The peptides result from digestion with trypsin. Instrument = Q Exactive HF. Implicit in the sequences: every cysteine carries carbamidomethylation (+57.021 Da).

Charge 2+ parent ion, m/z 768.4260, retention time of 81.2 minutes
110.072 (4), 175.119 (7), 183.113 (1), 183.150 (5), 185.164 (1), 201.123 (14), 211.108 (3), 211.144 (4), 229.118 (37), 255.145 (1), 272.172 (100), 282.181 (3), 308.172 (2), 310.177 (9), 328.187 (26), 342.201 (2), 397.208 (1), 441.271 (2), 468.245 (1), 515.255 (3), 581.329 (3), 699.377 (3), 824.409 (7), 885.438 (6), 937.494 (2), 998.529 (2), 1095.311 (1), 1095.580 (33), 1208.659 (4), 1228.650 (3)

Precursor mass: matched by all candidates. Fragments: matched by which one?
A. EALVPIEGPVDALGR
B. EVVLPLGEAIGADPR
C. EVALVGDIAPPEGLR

Select B (EVVLPLGEAIGADPR).

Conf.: very high
Annotation: 175.12 = y1, 183.15 = internal-LP-CO, 201.12 = a2, 211.11 = b2-H2O, 211.14 = internal-LP, 229.12 = b2, 255.15 = y2-NH3, 272.17 = y2, 310.18 = b3-H2O, 328.19 = b3, 397.21 = internal-PLGE, 441.27 = b4, 468.25 = internal-PLGEA, 515.26 = y5, 581.33 = internal-PLGEAI, 699.38 = y7, 885.44 = y9, 998.53 = y10, 1095.58 = y11, 1208.66 = y12